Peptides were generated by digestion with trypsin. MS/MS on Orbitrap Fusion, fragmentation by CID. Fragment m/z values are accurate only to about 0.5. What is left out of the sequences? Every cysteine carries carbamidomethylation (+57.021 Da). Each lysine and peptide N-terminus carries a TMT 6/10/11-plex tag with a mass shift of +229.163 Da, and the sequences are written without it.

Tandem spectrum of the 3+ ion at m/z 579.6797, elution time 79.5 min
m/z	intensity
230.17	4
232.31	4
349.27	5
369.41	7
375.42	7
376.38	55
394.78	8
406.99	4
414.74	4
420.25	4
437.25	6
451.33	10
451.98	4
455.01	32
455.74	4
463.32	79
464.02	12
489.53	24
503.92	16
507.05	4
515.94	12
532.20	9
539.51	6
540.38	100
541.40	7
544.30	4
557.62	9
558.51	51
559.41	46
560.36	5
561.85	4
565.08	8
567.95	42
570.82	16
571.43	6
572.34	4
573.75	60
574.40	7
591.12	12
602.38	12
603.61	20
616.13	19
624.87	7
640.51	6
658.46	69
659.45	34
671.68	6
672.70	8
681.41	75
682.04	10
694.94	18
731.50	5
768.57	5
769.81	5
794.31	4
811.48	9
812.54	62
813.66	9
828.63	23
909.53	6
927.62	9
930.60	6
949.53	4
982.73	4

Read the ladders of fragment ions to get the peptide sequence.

Charge 3+ and m/z 579.6797 put the neutral mass of the precursor at 1736.017 Da.

In the y series, reading runs from the C-terminus and begins at water plus a proton (19.018):
y1 376.38: +357.36 = K(+229.16)
y2 489.53: +113.15 = L/I
y3 603.61: +114.08 = N
y4 731.50: +127.89 = Q
y5 828.63: +97.13 = P
y7 982.73: +154.10 = perhaps G + P (order unknown)
From the final y ion to the full peptide (MH+): 754.29 = unidentified residues

Here is the b series, read from the N-terminus and starting from a proton (1.007):
b? 658.46: +657.45 = perhaps A + K(+229.16), after taking off the terminal +229.16 (order unknown)
b? 812.54: +154.08 = perhaps G + P (order unknown)
b? 909.53: +96.99 = P

Given the precursor mass, the b ion at 658.46 and the y ion at 982.73 break bonds that are 96.84 apart: P
Given the precursor mass, the b ion at 812.54 and the y ion at 982.73 break bonds that are 57.24 apart: G

Combined: <gap 657.45>PGPPQNLK. These steps give only the mass of each gap. Read L as L or I.

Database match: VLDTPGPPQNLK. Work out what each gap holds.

657.45 = (+229.16)-VLDT (calculated 657.390)
The whole peptide comes to 1736.024 Da, against 1736.017 measured.

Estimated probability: 0.99
Matched peaks: y(1) at 376.38; b(6)++ at 406.99; y(6)++ at 463.32; y(2) at 489.53; b(8)++ at 503.92; b(3)-H2O at 539.51; y(8)++ at 540.38; b(9)++ at 567.95; p-H2O+++ at 573.75; y(9)++ at 591.12; y(3) at 603.61; b(10)-H2O++ at 616.13; b(4)-H2O at 640.51; b(4) at 658.46; b(4) isotope at 659.45; b(11)-H2O++ at 672.70; b(11)++ at 681.41; y(4) at 731.50; b(6) at 812.54; b(6) isotope at 813.66; y(5) at 828.63; b(7) at 909.53; y(7) at 982.73